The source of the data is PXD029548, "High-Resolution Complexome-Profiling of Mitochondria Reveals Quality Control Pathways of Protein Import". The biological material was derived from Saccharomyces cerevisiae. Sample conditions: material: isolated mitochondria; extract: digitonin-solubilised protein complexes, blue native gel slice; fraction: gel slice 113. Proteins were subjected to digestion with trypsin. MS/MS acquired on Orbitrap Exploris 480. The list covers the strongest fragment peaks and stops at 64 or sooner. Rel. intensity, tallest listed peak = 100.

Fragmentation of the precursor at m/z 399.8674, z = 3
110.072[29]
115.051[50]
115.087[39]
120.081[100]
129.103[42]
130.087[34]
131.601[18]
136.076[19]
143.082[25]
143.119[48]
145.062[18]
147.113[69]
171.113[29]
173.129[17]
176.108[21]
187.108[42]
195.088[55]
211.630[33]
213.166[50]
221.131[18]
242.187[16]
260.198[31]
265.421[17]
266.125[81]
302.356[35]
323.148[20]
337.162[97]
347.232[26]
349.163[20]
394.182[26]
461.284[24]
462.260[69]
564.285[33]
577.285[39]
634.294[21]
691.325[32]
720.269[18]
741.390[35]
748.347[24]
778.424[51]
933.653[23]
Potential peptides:
* GHAALGGGDDSIK [confident]
Modified residues: none
Theoretical neutral mass: 1196.5786 Da
Mass error: +1.5 ppm
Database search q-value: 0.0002
Protein's organism: Saccharomyces cerevisiae
Residues whose order the peaks leave open: G1-H2
Annotated peaks: 110.072: Imm-H, 115.051: int(GG), 115.087: int(AA-CO), 129.103: y1-H2O, 130.087: y1-NH3, 143.082: int(AA), 143.119: int(LG-CO), 147.113: y1, 171.113: int(LG), 195.088: b2, 242.187: y2-H2O, 260.198: y2, 266.125: b3, 337.162: b4, 347.232: y3, 462.260: y4, 564.285: b7, 577.285: y5, 691.325: y7, 748.347: y8